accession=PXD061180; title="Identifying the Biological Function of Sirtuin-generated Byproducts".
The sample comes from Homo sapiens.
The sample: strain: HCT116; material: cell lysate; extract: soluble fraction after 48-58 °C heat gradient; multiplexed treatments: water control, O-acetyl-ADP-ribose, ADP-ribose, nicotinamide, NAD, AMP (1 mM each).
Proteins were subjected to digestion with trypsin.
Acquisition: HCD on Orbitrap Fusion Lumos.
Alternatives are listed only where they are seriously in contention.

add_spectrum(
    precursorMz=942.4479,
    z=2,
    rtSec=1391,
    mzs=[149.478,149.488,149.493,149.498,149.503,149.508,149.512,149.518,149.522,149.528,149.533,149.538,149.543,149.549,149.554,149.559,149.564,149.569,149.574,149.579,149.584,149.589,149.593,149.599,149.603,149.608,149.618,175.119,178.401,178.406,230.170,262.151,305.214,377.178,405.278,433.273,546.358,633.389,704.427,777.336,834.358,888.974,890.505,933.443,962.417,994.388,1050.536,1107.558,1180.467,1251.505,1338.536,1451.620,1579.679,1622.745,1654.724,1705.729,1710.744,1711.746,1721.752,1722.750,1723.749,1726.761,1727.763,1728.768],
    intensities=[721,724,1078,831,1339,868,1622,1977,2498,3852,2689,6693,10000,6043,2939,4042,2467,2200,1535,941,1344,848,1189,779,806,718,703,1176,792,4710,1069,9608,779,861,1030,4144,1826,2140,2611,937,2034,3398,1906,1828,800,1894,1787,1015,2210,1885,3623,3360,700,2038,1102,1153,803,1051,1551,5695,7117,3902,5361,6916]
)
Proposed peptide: (tmtpro)-QLSAWC(cam)GPSSEDSR [99%]
Monoisotopic mass: 1882.8804 Da
Intensity explained: 31%
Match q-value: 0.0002
Protein: Ribonucleases P/MRP protein subunit POP1 (POP1, Q99575)
Protein's organism: Homo sapiens
Residues whose order the peaks leave open: P8-E11
Explained peaks: 175.119 = y1, 262.151 = y2, 377.178 = y3, 777.336 = y7, 834.358 = y8, 994.388 = y9, 1180.467 = y10, 1251.505 = y11, 1338.536 = y12, 1451.620 = y13, 433.273 = b1, 546.358 = b2, 633.389 = b3, 704.427 = b4, 890.505 = b5, 1050.536 = b6, 1107.558 = b7, 1622.745 = b12, 405.278 = a1, 933.443 = precursor-H2O 2+, 305.214 = whole tag